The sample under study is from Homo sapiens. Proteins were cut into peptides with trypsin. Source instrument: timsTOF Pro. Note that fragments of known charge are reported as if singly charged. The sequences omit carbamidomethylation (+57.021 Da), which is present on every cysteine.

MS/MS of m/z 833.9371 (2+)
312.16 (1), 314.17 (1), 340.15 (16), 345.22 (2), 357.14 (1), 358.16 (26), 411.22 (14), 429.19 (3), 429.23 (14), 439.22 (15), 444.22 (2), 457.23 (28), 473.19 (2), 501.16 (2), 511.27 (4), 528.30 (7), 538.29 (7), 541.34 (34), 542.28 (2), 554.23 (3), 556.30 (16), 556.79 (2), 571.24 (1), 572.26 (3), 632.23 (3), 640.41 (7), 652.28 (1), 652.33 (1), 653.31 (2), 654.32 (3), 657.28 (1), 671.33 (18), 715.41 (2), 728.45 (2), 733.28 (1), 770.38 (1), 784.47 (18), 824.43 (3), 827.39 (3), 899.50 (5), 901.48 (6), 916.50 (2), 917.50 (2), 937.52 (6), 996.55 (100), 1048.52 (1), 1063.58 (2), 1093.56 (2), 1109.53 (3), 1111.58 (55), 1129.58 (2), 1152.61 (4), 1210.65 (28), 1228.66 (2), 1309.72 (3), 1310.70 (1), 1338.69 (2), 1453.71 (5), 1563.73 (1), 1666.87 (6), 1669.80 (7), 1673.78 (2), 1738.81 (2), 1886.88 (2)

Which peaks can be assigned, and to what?
345.22: y3 +GLR, 541.34: y5 +PV, 640.41: y6 +V, 784.47: y8 +GS, 899.50: y9 +D, 996.55: y10 +P, 1111.58: y11 +D, 1210.65: y12 +V, 1309.72: y13 +V, 358.16: b3 +ELD, 457.23: b4 +V, 556.30: b5 +V, 671.33: b6 +D, 1093.56: y11-H2O, 340.15: b3-H2O, 439.22: b4-H2O, 538.29: b5-H2O, 653.31: b6-H2O, 429.23: a4, 528.30: a5, 1666.87: p, 312.16: VDP internal, 314.17: DVV internal, 357.14: PDGS internal, 411.22: VVDP internal

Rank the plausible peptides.
ELDVVDPDGSVPVGLR (99%)